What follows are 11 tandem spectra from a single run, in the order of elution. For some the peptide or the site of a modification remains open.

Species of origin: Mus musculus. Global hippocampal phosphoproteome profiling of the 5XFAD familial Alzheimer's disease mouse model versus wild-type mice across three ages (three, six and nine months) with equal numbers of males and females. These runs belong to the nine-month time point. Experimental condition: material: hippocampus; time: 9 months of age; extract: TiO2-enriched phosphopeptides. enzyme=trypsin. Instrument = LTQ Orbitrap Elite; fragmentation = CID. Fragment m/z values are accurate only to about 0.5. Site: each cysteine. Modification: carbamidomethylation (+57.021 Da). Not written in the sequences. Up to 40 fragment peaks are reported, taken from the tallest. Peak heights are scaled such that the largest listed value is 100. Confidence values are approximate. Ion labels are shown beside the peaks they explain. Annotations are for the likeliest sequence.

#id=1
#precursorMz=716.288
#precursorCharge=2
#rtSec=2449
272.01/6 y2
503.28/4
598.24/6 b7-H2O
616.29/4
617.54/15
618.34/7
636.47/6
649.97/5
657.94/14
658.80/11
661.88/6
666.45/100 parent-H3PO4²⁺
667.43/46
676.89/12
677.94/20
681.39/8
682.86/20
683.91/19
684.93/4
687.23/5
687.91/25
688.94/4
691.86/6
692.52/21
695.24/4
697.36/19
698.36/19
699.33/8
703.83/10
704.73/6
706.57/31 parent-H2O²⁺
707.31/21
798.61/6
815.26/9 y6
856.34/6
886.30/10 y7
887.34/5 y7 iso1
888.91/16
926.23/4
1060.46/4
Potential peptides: {"TGTGDIATCDS[Phospho]PR via the M+1 peak": "weak, 55%", "TGTGDIAT[Phospho]CDSPR via the M+1 peak": "very weak, 10%"}

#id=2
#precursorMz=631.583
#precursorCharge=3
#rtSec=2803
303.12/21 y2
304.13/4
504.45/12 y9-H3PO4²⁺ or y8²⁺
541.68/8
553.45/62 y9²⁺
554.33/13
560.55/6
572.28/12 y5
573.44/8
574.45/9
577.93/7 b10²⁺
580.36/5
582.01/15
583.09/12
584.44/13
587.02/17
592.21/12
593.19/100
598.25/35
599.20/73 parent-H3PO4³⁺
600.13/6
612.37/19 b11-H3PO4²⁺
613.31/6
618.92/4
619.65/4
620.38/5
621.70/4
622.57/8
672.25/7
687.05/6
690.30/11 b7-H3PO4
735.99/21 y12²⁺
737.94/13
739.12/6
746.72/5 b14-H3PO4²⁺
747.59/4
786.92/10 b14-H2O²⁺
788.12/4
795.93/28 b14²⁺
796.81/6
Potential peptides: {"GPTS[Phospho]PST[Phospho]PRIS[Phospho]PGDQR": "moderate, 65%", "GPTS[Phospho]PS[Phospho]TPRIS[Phospho]PGDQR": "very weak, 10%", "GPT[Phospho]SPST[Phospho]PRIS[Phospho]PGDQR": "very weak, 10%", "GPT[Phospho]S[Phospho]PSTPRIS[Phospho]PGDQR": "very weak, 5%"}

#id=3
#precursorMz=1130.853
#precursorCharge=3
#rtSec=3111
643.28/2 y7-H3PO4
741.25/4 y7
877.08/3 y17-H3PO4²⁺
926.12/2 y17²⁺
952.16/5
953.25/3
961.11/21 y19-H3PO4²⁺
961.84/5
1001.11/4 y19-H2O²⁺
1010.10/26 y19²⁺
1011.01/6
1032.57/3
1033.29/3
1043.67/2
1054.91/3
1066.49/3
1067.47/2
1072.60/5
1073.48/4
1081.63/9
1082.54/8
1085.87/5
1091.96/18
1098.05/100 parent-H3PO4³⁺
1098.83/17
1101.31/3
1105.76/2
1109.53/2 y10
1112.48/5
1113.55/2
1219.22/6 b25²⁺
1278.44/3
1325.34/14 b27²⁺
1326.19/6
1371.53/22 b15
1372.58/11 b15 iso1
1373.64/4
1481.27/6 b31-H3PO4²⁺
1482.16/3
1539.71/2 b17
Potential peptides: {"ASAPRPPPAPADGADPAPVEESEARPDGEGS[Phospho]PSK via the M+1 peak": "moderate, 75%", "ASAPRPPPAPADGADPAPVEESEARPDGEGSPS[Phospho]K via the M+1 peak": "very weak, 10%"}

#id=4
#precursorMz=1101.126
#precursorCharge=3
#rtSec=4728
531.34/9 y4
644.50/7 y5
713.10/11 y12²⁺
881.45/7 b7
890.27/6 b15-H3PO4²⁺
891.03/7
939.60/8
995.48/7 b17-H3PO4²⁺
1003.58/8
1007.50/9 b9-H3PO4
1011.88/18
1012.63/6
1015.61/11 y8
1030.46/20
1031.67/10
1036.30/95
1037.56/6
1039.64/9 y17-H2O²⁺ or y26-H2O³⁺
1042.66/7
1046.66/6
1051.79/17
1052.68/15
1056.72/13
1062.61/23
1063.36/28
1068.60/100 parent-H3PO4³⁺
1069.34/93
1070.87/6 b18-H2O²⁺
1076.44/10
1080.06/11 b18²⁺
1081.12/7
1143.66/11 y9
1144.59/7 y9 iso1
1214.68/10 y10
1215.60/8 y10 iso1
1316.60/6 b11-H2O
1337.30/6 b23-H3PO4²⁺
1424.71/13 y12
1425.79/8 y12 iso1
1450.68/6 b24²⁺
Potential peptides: {"S[Phospho]VVNS[Phospho]PHHSTQS[Phospho]DTCPLAQEEILEINR": "very weak, 15%", "S[Phospho]VVNS[Phospho]PHHS[Phospho]TQSDTCPLAQEEILEINR": "very weak, 15%", "SVVNS[Phospho]PHHS[Phospho]TQS[Phospho]DTCPLAQEEILEINR": "very weak, 10%", "S[Phospho]VVNS[Phospho]PHHST[Phospho]QSDTCPLAQEEILEINR": "very weak, 10%"}

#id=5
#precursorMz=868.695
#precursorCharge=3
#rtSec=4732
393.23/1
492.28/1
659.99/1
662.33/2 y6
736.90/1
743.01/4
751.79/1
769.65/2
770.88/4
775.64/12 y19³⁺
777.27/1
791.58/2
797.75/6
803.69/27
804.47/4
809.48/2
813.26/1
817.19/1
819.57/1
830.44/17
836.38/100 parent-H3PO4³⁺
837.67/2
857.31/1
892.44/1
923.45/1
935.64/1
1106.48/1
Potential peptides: {"S[Phospho]LPELDRDKS[Phospho]DS[Phospho]ETEGLVFAR": "moderate, 75%", "S[Phospho]LPELDRDKS[Phospho]DSET[Phospho]EGLVFAR": "very weak, 5%"}

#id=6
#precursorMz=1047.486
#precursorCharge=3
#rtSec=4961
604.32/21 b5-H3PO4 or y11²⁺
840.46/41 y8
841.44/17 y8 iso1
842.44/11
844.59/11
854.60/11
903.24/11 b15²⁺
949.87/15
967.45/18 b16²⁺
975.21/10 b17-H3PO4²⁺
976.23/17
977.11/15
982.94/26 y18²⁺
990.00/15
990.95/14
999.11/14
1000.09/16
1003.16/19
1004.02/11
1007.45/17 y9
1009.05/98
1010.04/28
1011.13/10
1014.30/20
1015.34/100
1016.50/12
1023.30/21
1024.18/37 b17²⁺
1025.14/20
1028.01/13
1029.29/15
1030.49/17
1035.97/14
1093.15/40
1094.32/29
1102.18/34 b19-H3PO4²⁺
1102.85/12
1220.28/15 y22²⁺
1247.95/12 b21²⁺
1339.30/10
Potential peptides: {"HQVRT[Phospho]PS[Phospho]PLALEDTVELSS[Phospho]PPLSPTTK": "weak, 50%", "HQVRTPS[Phospho]PLALEDT[Phospho]VELSS[Phospho]PPLSPTTK": "very weak, 15%", "HQVRT[Phospho]PSPLALEDT[Phospho]VELSS[Phospho]PPLSPTTK": "very weak, 5%"}

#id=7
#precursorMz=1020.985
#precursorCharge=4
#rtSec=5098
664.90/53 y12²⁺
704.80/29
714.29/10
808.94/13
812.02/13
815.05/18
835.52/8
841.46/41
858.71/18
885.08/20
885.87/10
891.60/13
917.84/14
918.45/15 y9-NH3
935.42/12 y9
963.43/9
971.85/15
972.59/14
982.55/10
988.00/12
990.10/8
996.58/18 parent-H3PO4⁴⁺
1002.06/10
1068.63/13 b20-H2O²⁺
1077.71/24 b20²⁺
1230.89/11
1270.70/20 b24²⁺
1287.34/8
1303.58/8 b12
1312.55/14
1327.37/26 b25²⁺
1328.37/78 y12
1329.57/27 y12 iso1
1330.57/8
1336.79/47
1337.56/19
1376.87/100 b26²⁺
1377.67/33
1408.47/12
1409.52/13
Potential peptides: {"IPQEPRPSPEGDPS[Phospho]PPPPPTPMSALVPDT[Phospho]PPDTPPALK via the M+1 peak": "very weak, 15%", "IPQEPRPSPEGDPS[Phospho]PPPPPTPMSALVPDTPPDT[Phospho]PPALK via the M+1 peak": "very weak, 15%", "IPQEPRPSPEGDPSPPPPPT[Phospho]PMSALVPDT[Phospho]PPDTPPALK via the M+1 peak": "very weak, 10%", "IPQEPRPSPEGDPSPPPPPT[Phospho]PMSALVPDTPPDT[Phospho]PPALK via the M+1 peak": "very weak, 5%"}

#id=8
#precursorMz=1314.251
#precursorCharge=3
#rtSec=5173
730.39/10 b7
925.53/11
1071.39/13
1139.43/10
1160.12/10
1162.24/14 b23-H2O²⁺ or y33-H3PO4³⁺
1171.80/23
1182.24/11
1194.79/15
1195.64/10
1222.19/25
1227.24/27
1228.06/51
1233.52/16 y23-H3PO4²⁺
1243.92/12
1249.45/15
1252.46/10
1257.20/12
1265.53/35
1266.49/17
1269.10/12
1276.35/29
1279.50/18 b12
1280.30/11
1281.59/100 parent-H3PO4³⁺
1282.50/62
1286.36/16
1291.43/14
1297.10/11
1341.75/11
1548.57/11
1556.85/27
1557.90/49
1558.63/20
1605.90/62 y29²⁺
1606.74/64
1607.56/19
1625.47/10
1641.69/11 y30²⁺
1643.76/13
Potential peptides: {"FLPDVSAPPPEEPHS[Phospho]DSEGAGSGAQPHLLS[Phospho]VPELCR via the M+1 peak": "very weak, 20%", "FLPDVSAPPPEEPHSDS[Phospho]EGAGSGAQPHLLS[Phospho]VPELCR via the M+1 peak": "very weak, 15%", "FLPDVSAPPPEEPHSDSEGAGS[Phospho]GAQPHLLS[Phospho]VPELCR via the M+1 peak": "very weak, 15%"}

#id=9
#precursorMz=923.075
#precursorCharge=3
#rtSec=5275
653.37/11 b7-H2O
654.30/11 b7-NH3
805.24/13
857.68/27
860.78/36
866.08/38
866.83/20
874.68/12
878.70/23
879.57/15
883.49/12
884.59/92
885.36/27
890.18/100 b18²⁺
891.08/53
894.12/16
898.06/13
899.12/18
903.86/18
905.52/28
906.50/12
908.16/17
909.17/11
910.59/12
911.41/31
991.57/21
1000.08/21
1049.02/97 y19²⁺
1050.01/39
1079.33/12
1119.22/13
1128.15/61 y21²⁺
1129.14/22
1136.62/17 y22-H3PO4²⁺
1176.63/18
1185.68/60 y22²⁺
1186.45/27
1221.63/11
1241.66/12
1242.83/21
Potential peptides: {"GLNLDGTPALSTLGGFS[Phospho]PASKPS[Phospho]S[Phospho]PR": "very weak, 20%", "GLNLDGTPALS[Phospho]TLGGFS[Phospho]PASKPSS[Phospho]PR": "very weak, 15%", "GLNLDGTPALST[Phospho]LGGFS[Phospho]PASKPSS[Phospho]PR": "very weak, 10%", "GLNLDGTPALSTLGGFS[Phospho]PAS[Phospho]KPSS[Phospho]PR": "very weak, 10%"}

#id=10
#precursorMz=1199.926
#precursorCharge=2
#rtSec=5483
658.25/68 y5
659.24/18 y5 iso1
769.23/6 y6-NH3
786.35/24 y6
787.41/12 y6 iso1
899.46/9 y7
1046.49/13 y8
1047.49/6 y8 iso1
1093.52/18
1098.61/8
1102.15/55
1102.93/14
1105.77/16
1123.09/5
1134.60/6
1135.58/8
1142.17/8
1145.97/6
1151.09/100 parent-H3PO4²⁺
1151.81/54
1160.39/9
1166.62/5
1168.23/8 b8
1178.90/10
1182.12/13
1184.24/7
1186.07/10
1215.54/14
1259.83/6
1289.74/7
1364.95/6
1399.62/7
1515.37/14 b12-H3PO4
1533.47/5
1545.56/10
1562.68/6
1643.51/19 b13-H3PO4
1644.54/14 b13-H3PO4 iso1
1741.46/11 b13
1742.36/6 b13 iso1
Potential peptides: {"LS[Phospho]DCS[Phospho]DYS[Phospho]GQFLQPEAWR": "weak, 55%", "LS[Phospho]DCSDY[Phospho]S[Phospho]GQFLQPEAWR": "very weak, 15%", "LSDCS[Phospho]DY[Phospho]S[Phospho]GQFLQPEAWR": "very weak, 10%", "LS[Phospho]DCS[Phospho]DY[Phospho]SGQFLQPEAWR": "very weak, 10%"}

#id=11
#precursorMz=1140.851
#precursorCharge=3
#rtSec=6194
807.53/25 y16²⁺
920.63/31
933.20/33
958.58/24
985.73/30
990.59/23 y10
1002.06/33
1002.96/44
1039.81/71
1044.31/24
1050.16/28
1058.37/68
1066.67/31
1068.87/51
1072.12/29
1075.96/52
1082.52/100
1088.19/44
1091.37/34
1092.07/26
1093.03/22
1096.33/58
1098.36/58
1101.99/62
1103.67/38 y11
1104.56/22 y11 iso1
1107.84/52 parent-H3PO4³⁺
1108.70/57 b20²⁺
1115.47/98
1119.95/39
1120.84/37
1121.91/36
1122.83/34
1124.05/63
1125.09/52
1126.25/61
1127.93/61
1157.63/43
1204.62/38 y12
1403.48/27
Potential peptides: {"HLSNVS[Phospho]STGSIDM[Oxidation]VDS[Phospho]PQLATLADEVSASLAK via the M+1 peak": "very weak, 10%", "HLSNVSS[Phospho]TGSIDM[Oxidation]VDS[Phospho]PQLATLADEVSASLAK via the M+1 peak": "very weak, 10%", "HLS[Phospho]NVSSTGSIDM[Oxidation]VDS[Phospho]PQLATLADEVSASLAK via the M+1 peak": "very weak, 10%", "HLSNVSSTGS[Phospho]IDM[Oxidation]VDS[Phospho]PQLATLADEVSASLAK via the M+1 peak": "very weak, 10%"}